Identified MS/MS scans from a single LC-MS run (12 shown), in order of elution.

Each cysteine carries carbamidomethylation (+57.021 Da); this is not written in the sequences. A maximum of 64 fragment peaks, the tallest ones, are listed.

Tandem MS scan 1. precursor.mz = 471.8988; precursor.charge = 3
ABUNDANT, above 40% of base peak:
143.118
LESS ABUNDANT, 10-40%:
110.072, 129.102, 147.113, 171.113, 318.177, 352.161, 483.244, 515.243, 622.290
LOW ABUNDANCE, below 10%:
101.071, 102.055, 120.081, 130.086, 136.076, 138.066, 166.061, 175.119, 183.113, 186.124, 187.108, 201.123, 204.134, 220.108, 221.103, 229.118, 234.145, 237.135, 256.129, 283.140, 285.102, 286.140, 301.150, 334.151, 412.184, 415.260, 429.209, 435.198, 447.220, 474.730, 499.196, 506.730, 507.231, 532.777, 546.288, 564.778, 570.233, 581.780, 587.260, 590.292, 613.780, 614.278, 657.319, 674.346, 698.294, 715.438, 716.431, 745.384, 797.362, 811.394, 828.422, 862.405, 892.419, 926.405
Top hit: GLDVHM(+15.99)AQVENGK (confidence 99%)
Calculated mass: 1412.6718 Da; Mass error: +1.9 ppm; Explained intensity: 85%; Order not fixed by the main ion series: G1-L2
Explained peaks: 101.071 is Q immonium | 102.055 is E immonium | 110.072 is H immonium | 129.102 is y1-H2O | 130.086 is y1-NH3 | 143.118 is a2 | 147.113 is y1 | 171.113 is b2 | 186.124 is y2-H2O | 187.108 is y2-NH3 | 201.123 is int(LD-CO) | 204.134 is y2 | 229.118 is int(LD) | 237.135 is int(VH) | 285.102 is int(HM(+15.99)) | 286.140 is b3 | 301.150 is y3-NH3 | 318.177 is y3 | 352.161 is int(DVH) | 429.209 is y4-H2O | 447.220 is y4 | 483.244 is y9-CH4SO^2+ | 499.196 is int(DVHM(+15.99)) | 506.730 is y9-NH3^2+ | 507.231 is y9-NH3^2+ M+1 | 515.243 is y9^2+ | 532.777 is y10-CH4SO^2+ | 546.288 is y5 | 564.778 is y10^2+ | 590.292 is y11-CH4SO^2+ | 613.780 is y11-NH3^2+ | 614.278 is y11-NH3^2+ M+1 | 622.290 is y11^2+ | 657.319 is y6-NH3 | 674.346 is y6 | 745.384 is y7 | 828.422 is y8-CH4SO | 892.419 is y8

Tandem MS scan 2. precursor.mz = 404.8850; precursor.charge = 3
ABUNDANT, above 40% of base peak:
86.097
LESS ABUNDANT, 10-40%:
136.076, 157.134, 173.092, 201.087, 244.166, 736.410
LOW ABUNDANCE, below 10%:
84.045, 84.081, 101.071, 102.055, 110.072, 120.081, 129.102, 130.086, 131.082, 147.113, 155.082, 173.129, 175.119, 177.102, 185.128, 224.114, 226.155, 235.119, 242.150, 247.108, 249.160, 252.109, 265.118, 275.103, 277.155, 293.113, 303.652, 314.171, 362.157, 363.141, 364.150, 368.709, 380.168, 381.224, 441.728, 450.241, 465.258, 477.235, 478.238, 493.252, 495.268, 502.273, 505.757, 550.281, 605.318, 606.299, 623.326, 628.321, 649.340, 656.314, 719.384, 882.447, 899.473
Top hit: IAEYLQNHPK (confidence 99%)
Calculated mass: 1211.6299 Da; Mass error: +2.7 ppm; Explained intensity: 90%; Order not fixed by the main ion series: none
Explained peaks: 84.045 is E-H2O immonium | 84.081 is K-NH3 immonium | 86.097 is L/I immonium | 101.071 is Q immonium | 102.055 is E immonium | 110.072 is H immonium | 129.102 is y1-H2O | 130.086 is y1-NH3 | 136.076 is Y immonium | 147.113 is y1 | 157.134 is a2 | 173.092 is int(AE-CO) | 185.128 is b2 | 201.087 is int(AE) | 224.114 is int(NH-CO) | 226.155 is y2-H2O | 235.119 is int(HP) | 242.150 is int(LQ) | 244.166 is y2 | 249.160 is int(YL-CO) | 252.109 is int(NH) | 265.118 is int(EY-CO) | 275.103 is int(EY-H2O) | 277.155 is int(YL) | 293.113 is int(EY) | 303.652 is y5-NH3^2+ | 314.171 is b3 | 364.150 is int(AEY) | 368.709 is y6^2+ | 380.168 is int(QNH) | 381.224 is y3 | 441.728 is y7-NH3^2+ | 450.241 is y7^2+ | 477.235 is b4 | 478.238 is y4-NH3 | 493.252 is int(LQNH) | 495.268 is y4 | 505.757 is y8-H2O^2+ | 550.281 is y9^2+ | 606.299 is y5-NH3 | 623.326 is y5 | 719.384 is y6-NH3 | 736.410 is y6 | 882.447 is y7-NH3 | 899.473 is y7

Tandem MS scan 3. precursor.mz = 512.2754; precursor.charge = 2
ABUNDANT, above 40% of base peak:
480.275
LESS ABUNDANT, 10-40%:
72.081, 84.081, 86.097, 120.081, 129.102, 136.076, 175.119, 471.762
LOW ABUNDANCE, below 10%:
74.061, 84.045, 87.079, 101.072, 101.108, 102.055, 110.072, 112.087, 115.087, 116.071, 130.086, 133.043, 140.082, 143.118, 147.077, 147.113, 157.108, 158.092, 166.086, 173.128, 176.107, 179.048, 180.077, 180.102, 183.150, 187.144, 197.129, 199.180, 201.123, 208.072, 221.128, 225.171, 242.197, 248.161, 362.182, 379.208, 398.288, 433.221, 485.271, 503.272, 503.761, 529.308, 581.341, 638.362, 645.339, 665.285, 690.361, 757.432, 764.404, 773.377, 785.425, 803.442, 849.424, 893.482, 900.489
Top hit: RIM(+15.99)VEGFR (confidence 90%)
Calculated mass: 1022.5331 Da; Mass error: +3.0 ppm; Explained intensity: 57%; Order not fixed by the main ion series: R1-E5, G6-F7
Explained peaks: 72.081 is V immonium | 84.045 is E-H2O immonium | 86.097 is L/I immonium | 102.055 is E immonium | 112.087 is R-NH3 immonium | 120.081 is F immonium | 157.108 is y1-H2O | 158.092 is y1-NH3 | 175.119 is y1 | 242.197 is a2 | 362.182 is y3-NH3 | 379.208 is y3 | 480.275 is parent-CH4SO^2+ | 503.272 is parent-H2O^2+ | 503.761 is parent-NH3^2+ | 581.341 is b5-CH4SO | 638.362 is b6-CH4SO | 645.339 is b5 | 690.361 is y6-CH4SO | 803.442 is y7-CH4SO | 849.424 is b7

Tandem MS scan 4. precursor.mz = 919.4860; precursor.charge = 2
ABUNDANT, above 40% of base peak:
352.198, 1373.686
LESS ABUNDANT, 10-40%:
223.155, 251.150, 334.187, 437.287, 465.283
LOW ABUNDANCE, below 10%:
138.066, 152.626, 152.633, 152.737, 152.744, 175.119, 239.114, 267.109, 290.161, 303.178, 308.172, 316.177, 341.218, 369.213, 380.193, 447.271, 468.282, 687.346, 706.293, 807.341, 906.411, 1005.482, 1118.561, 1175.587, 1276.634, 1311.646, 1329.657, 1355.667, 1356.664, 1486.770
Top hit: LTHIPTGIVVTCQNER (confidence 99%)
Calculated mass: 1836.9516 Da; Mass error: +3.2 ppm; Explained intensity: 87%; Order not fixed by the main ion series: L1-H3, C12-E15
Explained peaks: 175.119 is y1 | 223.155 is int(HI-CO) | 239.114 is int(TH) | 251.150 is int(HI) | 334.187 is b3-H2O | 352.198 is b3 | 369.213 is int(IPTG) | 437.287 is a4 | 447.271 is b4-H2O | 465.283 is b4 | 468.282 is int(PTGIV) | 687.346 is y12^2+ | 706.293 is y5 | 807.341 is y6 | 906.411 is y7 | 1005.482 is y8 | 1118.561 is y9 | 1175.587 is y10 | 1276.634 is y11 | 1355.667 is y12-H2O | 1356.664 is y12-NH3 | 1373.686 is y12 | 1486.770 is y13

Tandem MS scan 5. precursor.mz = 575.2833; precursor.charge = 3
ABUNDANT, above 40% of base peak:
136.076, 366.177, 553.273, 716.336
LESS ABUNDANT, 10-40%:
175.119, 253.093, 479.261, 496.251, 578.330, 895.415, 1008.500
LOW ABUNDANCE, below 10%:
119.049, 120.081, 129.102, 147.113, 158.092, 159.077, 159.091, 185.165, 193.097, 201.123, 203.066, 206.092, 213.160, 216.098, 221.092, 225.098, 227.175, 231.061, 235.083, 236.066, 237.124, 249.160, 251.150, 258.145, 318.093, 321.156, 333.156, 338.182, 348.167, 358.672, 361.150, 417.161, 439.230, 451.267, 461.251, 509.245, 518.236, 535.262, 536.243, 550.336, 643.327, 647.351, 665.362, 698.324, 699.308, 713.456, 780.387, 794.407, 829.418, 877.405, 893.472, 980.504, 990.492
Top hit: DHIIVSDDLYGGTYR (confidence 99%)
Calculated mass: 1722.8213 Da; Mass error: +3.9 ppm; Explained intensity: 93%; Order not fixed by the main ion series: D1-H2
Explained peaks: 136.076 is Y immonium | 158.092 is y1-NH3 | 159.077 is int(GT) | 175.119 is y1 | 185.165 is int(IV-CO) | 193.097 is int(YG-CO) | 203.066 is int(SD) | 213.160 is int(IV) | 216.098 is int(GGT) | 221.092 is int(YG) | 225.098 is a2 | 227.175 is int(II) | 231.061 is int(DD) | 235.083 is b2-H2O | 251.150 is int(HI) | 253.093 is b2 | 318.093 is int(SDD) | 321.156 is y2-NH3 | 338.182 is y2 | 348.167 is b3-H2O | 358.672 is y6^2+ | 366.177 is b3 | 417.161 is int(VSDD) | 439.230 is y3 | 451.267 is a4 | 461.251 is b4-H2O | 479.261 is b4 | 496.251 is y4 | 535.262 is y5-H2O | 536.243 is y5-NH3 | 550.336 is a5 | 553.273 is y5 | 578.330 is b5 | 647.351 is b6-H2O | 665.362 is b6 | 698.324 is y6-H2O | 699.308 is y6-NH3 | 716.336 is y6 | 780.387 is b7 | 829.418 is y7 | 877.405 is b8-H2O | 895.415 is b8 | 980.504 is a9 | 990.492 is b9-H2O | 1008.500 is b9

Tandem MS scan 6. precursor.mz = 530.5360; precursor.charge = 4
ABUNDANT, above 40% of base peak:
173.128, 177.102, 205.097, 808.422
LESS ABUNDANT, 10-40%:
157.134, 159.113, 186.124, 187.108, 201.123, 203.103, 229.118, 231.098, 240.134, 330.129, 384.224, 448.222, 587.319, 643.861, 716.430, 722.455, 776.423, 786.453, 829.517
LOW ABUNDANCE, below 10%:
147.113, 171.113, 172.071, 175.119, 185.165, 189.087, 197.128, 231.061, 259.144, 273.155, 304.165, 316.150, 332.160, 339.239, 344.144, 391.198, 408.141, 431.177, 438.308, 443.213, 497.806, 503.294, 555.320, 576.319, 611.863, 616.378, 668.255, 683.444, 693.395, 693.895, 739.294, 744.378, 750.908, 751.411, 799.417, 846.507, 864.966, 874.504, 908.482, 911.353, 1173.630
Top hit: GFVSIDDVIDSGKPLKPGM(+15.99)K (confidence 98%)
Calculated mass: 2118.1031 Da; Mass error: +5.6 ppm; Explained intensity: 77%; Order not fixed by the main ion series: G1-F2, D10-K13, P14-L15, P17-M19
Explained peaks: 147.113 is y1 | 159.113 is int(VS-CO) | 173.128 is int(SI-CO) | 177.102 is a2 | 186.124 is int(GK) | 187.108 is int(VS) | 201.123 is int(SI) | 205.097 is b2 | 229.118 is int(ID) | 231.061 is int(DD) | 273.155 is int(SGK) | 304.165 is b3 | 316.150 is int(SID) | 330.129 is int(DDV) | 339.239 is int(KPL) | 344.144 is int(IDD) | 384.224 is y4-CH4SO | 391.198 is b4 | 431.177 is int(SIDD) | 443.213 is int(IDDV) | 448.222 is y4 | 555.320 is y11-CH4SO^2+ | 576.319 is y5 | 587.319 is y11^2+ | 611.863 is y12-CH4SO^2+ | 643.861 is y12^2+ | 693.395 is y13^2+ | 693.895 is y13^2+ M+1 | 722.455 is y7-CH4SO | 750.908 is y14^2+ | 751.411 is y14^2+ M+1 | 776.423 is y15-CH4SO^2+ | 786.453 is y7 | 799.417 is y15-H2O^2+ | 808.422 is y15^2+ | 864.966 is y16^2+ | 908.482 is y17^2+ | 1173.630 is y11

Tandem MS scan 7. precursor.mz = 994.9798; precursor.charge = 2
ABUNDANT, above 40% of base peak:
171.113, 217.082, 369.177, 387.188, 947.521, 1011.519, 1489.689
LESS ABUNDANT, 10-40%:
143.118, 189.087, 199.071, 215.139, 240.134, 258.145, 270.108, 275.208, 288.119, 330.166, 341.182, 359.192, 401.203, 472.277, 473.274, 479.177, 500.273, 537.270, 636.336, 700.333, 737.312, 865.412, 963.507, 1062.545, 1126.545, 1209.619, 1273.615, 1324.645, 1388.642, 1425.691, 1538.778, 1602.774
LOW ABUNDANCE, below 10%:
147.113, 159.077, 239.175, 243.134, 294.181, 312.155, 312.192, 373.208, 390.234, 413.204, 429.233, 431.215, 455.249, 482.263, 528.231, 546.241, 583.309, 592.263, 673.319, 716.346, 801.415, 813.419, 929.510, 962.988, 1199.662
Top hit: VASEITDFDPTLYM(+15.99)DKK (confidence 99%)
Calculated mass: 1987.9449 Da; Mass error: +0.1 ppm; Explained intensity: 90%; Order not fixed by the main ion series: V1-A2, P10-T11
Explained peaks: 143.118 is a2 | 147.113 is y1 | 159.077 is int(AS) | 171.113 is b2 | 189.087 is int(SE-CO) | 199.071 is int(SE-H2O) | 215.139 is int(IT) | 217.082 is int(SE) | 240.134 is b3-H2O | 243.134 is int(EI) | 258.145 is b3 | 270.108 is int(ASE-H2O) | 275.208 is y2 | 288.119 is int(ASE) | 294.181 is int(PTL-H2O) | 312.155 is int(SEI-H2O) | 312.192 is int(PTL) | 330.166 is int(SEI) | 359.192 is a4 | 369.177 is b4-H2O | 373.208 is y3-NH3 | 387.188 is b4 | 390.234 is y3 | 401.203 is int(ASEI) | 431.215 is int(SEIT) | 472.277 is a5 | 473.274 is y4-CH4SO | 479.177 is int(TDFD) | 482.263 is b5-H2O | 500.273 is b5 | 537.270 is y4 | 583.309 is b6-H2O | 636.336 is y5-CH4SO | 700.333 is y5 | 716.346 is b7 | 813.419 is y6 | 947.521 is y8-CH4SO | 1011.519 is y8 | 1062.545 is y9-CH4SO | 1126.545 is y9 | 1209.619 is y10-CH4SO | 1273.615 is y10 | 1324.645 is y11-CH4SO | 1388.642 is y11 | 1425.691 is y12-CH4SO | 1489.689 is y12 | 1538.778 is y13-CH4SO | 1602.774 is y13

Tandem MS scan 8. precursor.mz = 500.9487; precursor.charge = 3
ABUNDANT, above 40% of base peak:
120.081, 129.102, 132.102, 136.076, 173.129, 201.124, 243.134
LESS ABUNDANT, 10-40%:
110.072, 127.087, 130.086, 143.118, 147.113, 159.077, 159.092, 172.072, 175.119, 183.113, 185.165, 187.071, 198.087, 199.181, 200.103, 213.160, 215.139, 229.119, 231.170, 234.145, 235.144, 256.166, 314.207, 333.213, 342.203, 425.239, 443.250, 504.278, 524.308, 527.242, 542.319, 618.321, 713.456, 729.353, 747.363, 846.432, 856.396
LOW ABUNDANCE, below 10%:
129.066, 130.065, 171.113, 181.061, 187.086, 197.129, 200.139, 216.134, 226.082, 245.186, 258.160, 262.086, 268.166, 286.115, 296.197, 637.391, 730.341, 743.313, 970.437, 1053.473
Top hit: TVIEVLVENGNVSK (confidence 99%)
Calculated mass: 1499.8195 Da; Mass error: +3.2 ppm; Explained intensity: 46%; Order not fixed by the main ion series: T1-V2, G10-N11
Explained peaks: 129.102 is y1-H2O | 130.086 is y1-NH3 | 147.113 is y1 | 173.129 is a2 | 183.113 is b2-H2O | 201.124 is b2 | 216.134 is y2-H2O | 234.145 is y2 | 286.115 is int(NGN) | 296.197 is b3-H2O | 314.207 is b3 | 333.213 is y3 | 342.203 is int(VIE) | 425.239 is b4-H2O | 443.250 is b4 | 504.278 is y5 | 524.308 is b5-H2O | 542.319 is b5 | 618.321 is y6 | 637.391 is b6-H2O | 729.353 is y7-H2O | 730.341 is y7-NH3 | 747.363 is y7 | 846.432 is y8

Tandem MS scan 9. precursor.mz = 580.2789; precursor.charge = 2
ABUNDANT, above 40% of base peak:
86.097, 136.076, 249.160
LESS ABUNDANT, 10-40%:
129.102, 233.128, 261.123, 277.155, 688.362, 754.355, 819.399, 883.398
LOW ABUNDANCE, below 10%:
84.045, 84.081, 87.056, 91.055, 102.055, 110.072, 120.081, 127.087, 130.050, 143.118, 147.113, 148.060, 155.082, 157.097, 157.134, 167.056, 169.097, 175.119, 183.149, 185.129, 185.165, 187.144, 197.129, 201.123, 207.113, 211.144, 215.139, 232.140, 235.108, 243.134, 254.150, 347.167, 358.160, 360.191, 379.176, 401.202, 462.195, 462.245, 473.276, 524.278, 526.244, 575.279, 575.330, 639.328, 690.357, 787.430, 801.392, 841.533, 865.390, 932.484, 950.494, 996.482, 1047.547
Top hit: YLEDIFM(+15.99)GR (confidence 99%)
Calculated mass: 1158.5379 Da; Mass error: +4.6 ppm; Explained intensity: 66%; Order not fixed by the main ion series: none
Explained peaks: 84.045 is E-H2O immonium | 86.097 is L/I immonium | 102.055 is E immonium | 120.081 is F immonium | 136.076 is Y immonium | 175.119 is y1 | 215.139 is int(LE-CO) | 232.140 is y2 | 243.134 is int(LE) | 249.160 is a2 | 277.155 is b2 | 358.160 is int(LED) | 379.176 is y3 | 462.245 is y4-CH4SO | 526.244 is y4 | 575.330 is y5-CH4SO | 639.328 is y5 | 690.357 is y6-CH4SO | 754.355 is y6 | 819.399 is y7-CH4SO | 865.390 is y7-H2O | 883.398 is y7 | 932.484 is y8-CH4SO | 996.482 is y8

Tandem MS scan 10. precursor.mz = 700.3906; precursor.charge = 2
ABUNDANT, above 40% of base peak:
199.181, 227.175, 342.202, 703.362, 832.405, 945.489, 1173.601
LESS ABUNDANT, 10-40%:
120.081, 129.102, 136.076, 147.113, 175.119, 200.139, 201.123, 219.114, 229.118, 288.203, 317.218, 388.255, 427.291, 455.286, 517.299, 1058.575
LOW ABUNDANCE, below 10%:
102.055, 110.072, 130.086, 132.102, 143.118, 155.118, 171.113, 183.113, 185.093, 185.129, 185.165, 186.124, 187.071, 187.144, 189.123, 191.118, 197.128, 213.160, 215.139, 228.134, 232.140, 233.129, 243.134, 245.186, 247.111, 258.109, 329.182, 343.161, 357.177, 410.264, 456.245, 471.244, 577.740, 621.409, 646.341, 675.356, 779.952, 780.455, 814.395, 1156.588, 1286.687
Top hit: ILDLLEGEEAGIK (confidence 99%)
Calculated mass: 1398.7606 Da; Mass error: +4.3 ppm; Explained intensity: 71%; Order not fixed by the main ion series: G11-I12
Explained peaks: 102.055 is E immonium | 129.102 is y1-H2O | 130.086 is y1-NH3 | 143.118 is int(GI-CO) | 147.113 is y1 | 171.113 is int(GI) | 187.071 is int(EG) | 199.181 is a2 | 201.123 is int(LD-CO) | 215.139 is int(LE-CO) | 227.175 is b2 | 229.118 is int(LD) | 243.134 is int(LE) | 258.109 is int(EAG) | 317.218 is y3 | 342.202 is b3 | 388.255 is y4 | 427.291 is a4 | 455.286 is b4 | 471.244 is int(DLLE) | 517.299 is y5 | 646.341 is y6 | 703.362 is y7 | 814.395 is y8-H2O | 832.405 is y8 | 945.489 is y9 | 1058.575 is y10 | 1173.601 is y11 | 1286.687 is y12

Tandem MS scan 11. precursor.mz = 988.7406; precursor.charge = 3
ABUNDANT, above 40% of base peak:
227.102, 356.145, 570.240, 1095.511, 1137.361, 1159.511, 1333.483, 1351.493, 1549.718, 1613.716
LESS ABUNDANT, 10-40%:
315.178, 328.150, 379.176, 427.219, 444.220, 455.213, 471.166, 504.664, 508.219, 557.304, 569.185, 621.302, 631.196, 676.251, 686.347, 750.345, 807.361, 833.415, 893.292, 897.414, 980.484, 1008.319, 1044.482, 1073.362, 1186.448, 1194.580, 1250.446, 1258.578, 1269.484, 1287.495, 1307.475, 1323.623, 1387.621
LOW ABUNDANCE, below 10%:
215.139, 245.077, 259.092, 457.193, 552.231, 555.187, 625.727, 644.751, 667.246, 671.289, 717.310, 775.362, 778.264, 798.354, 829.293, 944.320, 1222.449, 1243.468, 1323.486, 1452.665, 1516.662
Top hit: M(+15.99)GEHCFDDELTPEEVDFFELEGM(+15.99)R (confidence 99%)
Calculated mass: 2963.1936 Da; Mass error: +2.2 ppm; Explained intensity: 95%; Order not fixed by the main ion series: M1-H4, G22-R24
Explained peaks: 215.139 is int(LT) | 227.102 is int(PE) | 245.077 is int(DE) | 259.092 is int(EE) | 315.178 is y3-CH4SO | 328.150 is int(TPE) | 356.145 is int(PEE) | 379.176 is y3 | 444.220 is y4-CH4SO | 455.213 is int(PEEV) | 457.193 is int(TPEE) | 471.166 is b4 | 504.664 is b8^2+ | 508.219 is y4 | 557.304 is y5-CH4SO | 569.185 is b9^2+ | 570.240 is int(PEEVD) | 621.302 is y5 | 625.727 is b10^2+ | 631.196 is b5 | 667.246 is b11-H2O^2+ | 676.251 is b11^2+ | 686.347 is y6-CH4SO | 717.310 is int(PEEVDF) | 750.345 is y6 | 775.362 is y13-CH4SO^2+ | 778.264 is b6 | 798.354 is y13-H2O^2+ | 807.361 is y13^2+ | 829.293 is b7-CH4SO | 833.415 is y7-CH4SO | 893.292 is b7 | 897.414 is y7 | 944.320 is b8-CH4SO | 980.484 is y8-CH4SO | 1008.319 is b8 | 1044.482 is y8 | 1073.362 is b9-CH4SO | 1095.511 is y9-CH4SO | 1137.361 is b9 | 1159.511 is y9 | 1186.448 is b10-CH4SO | 1194.580 is y10-CH4SO | 1222.449 is a10 | 1250.446 is b10 | 1258.578 is y10 | 1287.495 is b11-CH4SO | 1323.623 is y11-CH4SO | 1333.483 is b11-H2O | 1351.493 is b11 | 1387.621 is y11 | 1452.665 is y12-CH4SO | 1516.662 is y12 | 1549.718 is y13-CH4SO | 1613.716 is y13

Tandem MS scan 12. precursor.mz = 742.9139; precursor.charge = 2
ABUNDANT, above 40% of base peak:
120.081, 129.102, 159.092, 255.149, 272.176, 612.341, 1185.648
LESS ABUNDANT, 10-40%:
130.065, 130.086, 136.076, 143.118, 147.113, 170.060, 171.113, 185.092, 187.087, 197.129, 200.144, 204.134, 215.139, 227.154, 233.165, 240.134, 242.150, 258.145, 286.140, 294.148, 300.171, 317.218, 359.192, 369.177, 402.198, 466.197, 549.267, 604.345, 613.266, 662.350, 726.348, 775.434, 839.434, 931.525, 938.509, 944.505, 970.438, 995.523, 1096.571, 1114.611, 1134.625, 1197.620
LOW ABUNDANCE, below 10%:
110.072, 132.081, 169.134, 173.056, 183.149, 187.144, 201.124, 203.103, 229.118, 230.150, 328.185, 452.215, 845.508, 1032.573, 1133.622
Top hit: WLAGLGNLDEVIGK (confidence 90%)
Calculated mass: 1483.8035 Da; Mass error: +6.6 ppm; Explained intensity: 34%; Order not fixed by the main ion series: W1-L2, G4-L5, G6-V11
Explained peaks: 129.102 is y1-H2O | 130.086 is y1-NH3 | 147.113 is y1 | 159.092 is W immonium | 204.134 is y2 | 242.150 is int(LAG) | 272.176 is a2 | 300.171 is b2 | 317.218 is y3 | 944.505 is y9 | 1114.611 is y11 | 1185.648 is y12

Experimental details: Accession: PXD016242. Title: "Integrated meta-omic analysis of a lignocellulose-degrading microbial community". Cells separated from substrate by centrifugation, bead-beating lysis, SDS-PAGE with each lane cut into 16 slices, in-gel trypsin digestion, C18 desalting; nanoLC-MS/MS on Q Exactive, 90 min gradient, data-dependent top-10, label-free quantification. Proteolytic enzyme: trypsin. Recorded with HCD fragmentation (instrument: Q Exactive).